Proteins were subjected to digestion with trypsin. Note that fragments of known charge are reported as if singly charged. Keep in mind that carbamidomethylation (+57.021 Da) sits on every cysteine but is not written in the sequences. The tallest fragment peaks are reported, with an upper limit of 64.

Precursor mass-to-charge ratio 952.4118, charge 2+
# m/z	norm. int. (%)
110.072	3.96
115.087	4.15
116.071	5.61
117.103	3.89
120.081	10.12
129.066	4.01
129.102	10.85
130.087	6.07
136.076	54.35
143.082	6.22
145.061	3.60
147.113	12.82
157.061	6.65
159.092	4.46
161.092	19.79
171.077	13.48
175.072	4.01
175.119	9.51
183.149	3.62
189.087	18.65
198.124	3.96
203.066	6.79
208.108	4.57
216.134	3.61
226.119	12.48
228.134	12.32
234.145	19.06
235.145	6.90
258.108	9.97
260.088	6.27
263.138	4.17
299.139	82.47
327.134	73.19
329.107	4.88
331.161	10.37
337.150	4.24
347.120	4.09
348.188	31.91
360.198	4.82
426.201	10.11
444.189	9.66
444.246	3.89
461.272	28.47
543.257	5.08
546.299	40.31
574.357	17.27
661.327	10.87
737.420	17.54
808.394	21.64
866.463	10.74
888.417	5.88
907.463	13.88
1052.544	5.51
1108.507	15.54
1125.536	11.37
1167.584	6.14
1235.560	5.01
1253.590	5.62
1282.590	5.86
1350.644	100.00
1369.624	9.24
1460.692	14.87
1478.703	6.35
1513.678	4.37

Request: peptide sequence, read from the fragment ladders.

Precursor neutral mass is 1902.809 Da (m/z 952.4118, charge state 2+).

y series read C-terminus first; origin at water plus a proton (19.018):
y1 147.113: +128.095 = K
y2 234.145: +87.032 = S
y3 348.188: +114.043 = N
y4 461.272: +113.084 = L/I
y5 574.357: +113.085 = L/I
y6 737.420: +163.063 = Y
y7 866.463: +129.043 = E
y8 1052.544: +186.081 = W
y10 1282.590: +230.046 = perhaps D + D
y11 1369.624: +87.034 = S
y13 1513.678: +144.054 = maybe G + S; order not shown
Step from the final y ion to the whole peptide (MH+): 390.14 = an unresolved gap

Reading, N- to C-terminus: {390.14}{144.054}S{230.046}WEYLLNSK (unresolved stretches are given as masses). Leu and Ile weigh the same, so both are written L.

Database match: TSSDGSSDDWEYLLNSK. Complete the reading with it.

TSSD accounts for the 390.14 gap (calc. 390.139).
GS accounts for the 144.054 gap (calc. 144.053).
DD accounts for the 230.046 gap (calc. 230.054).
Total: 1902.812 Da calculated, 1902.809 Da from the precursor.

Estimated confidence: secure
Explained peaks: y1 147.113, y2 234.145, y3 348.188, y4 461.272, y5 574.357, y6 737.420, y7 866.463, y8 1052.544, y10 1282.590, y11 1369.624, y13 1513.678, b2 189.087, y1-H2O 129.102, y1-NH3 130.087, y2-H2O 216.134, y3-NH3 331.161, y4-NH3 444.246, b2-H2O 171.077, b3-H2O 258.108, a2 161.092, SDG internal 260.088, SSDG internal 347.120, immonium Y 136.076, immonium W 159.092